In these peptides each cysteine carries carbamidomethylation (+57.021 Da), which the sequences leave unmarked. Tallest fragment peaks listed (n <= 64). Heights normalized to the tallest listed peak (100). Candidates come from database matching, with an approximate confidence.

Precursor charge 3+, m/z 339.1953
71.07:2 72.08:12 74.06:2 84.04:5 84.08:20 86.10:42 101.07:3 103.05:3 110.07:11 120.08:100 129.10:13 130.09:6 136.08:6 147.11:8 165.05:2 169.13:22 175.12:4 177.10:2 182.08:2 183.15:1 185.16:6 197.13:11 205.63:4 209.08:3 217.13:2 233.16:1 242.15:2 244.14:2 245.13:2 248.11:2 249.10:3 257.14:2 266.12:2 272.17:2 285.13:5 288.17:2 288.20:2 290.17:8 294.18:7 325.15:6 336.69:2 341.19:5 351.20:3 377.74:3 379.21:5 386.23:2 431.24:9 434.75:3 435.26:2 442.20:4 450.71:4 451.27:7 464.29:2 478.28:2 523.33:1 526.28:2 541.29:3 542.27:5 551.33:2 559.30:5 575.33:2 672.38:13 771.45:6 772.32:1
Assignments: 72.08 = imm(V), 74.06 = y1++, 84.04 = imm(Q-NH3), 84.08 = imm(K-NH3), 86.10 = imm(L/I), 101.07 = imm(Q), 110.07 = imm(H), 120.08 = imm(F), 129.10 = y1-H2O, 130.09 = y1-NH3, 147.11 = y1, 169.13 = int. PV-CO, 197.13 = int. PV, 217.13 = a2, 242.15 = int. IQ, 245.13 = b2, 257.14 = int. HF-CO, 266.12 = int. QH, 285.13 = int. HF, 290.17 = y7+++, 294.18 = y2, 336.69 = y5++, 379.21 = int. IQH, 386.23 = y6++, 431.24 = y3, 434.75 = y7++, 478.28 = int. VIQH, 526.28 = int. IQHF, 541.29 = y4-H2O, 542.27 = y4-NH3, 559.30 = y4, 575.33 = int. PVIQH, 672.38 = y5, 771.45 = y6
Possible sequences:
- FPVIQHFK - 99%
Modified residues: none | Calculated monoisotopic mass: 1014.5651 Da | Intensity explained: 79% | From protein: Serine/threonine-protein phosphatase 2A activator (Ptpa, P58389) | Protein's organism: Mus musculus

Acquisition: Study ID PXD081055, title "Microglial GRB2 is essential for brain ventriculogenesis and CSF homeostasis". Sample: Mus musculus. Recorded for this sample: material: whole brain; genotype: wild type (Grb2 fl/fl control). The protease used was trypsin. Fragmentation was carried out by HCD, with Q Exactive Plus as the instrument.